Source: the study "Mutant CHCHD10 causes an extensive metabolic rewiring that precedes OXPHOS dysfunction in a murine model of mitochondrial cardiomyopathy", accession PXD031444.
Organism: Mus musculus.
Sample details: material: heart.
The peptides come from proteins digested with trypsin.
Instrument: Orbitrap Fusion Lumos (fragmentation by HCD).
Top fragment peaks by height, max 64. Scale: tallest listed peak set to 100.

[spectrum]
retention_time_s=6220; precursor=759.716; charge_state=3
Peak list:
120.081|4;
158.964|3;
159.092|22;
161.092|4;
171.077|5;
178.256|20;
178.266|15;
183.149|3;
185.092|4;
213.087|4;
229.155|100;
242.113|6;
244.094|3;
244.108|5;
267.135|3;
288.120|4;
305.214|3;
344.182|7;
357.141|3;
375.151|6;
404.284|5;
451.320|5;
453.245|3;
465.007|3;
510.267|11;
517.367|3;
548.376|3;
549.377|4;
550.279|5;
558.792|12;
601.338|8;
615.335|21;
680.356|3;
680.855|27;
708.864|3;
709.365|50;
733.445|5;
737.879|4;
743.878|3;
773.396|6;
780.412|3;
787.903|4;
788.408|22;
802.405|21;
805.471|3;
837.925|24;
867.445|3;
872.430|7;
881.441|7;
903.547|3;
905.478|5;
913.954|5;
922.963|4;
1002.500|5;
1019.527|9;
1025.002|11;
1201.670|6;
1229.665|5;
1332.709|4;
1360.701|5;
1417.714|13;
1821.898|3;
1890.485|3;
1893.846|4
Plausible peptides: {"[TMTpro]-ERWENPLMGWASTADPL": "confident"}
Modified residues: a TMTpro tag on the N-terminus | Monoisotopic mass: 2276.1220 Da | Cleavages seen: 11 of 16 | Precursor neutral mass: 2276.126 Da | Cleavage: one end was not made by the enzyme | Stretches of unproven order: E1-E4, T13-A14, P16-L17
Labelled peaks: 159.092 (Imm-W), 185.092 (DP-CO internal), 213.087 (DP internal), 229.155 (y2), 244.094 (EN internal), 244.108 (GW internal), 288.120 (TAD internal), 305.214 (tag ion), 344.182 (y3), 375.151 (MGW internal), 453.245 (b4++), 510.267 (b5++), 550.279 (b6-NH3++), 558.792 (b6++), 615.335 (b7++), 680.855 (b8++), 709.365 (b9++), 802.405 (b10++), 837.925 (b11++), 872.430 (b12-H2O++), 881.441 (b12++), 905.478 (b4), 922.963 (b13-H2O++), 1002.500 (b5-NH3), 1019.527 (b5), 1025.002 (b15++), 1201.670 (a7), 1229.665 (b7), 1332.709 (a8), 1360.701 (b8), 1417.714 (b9)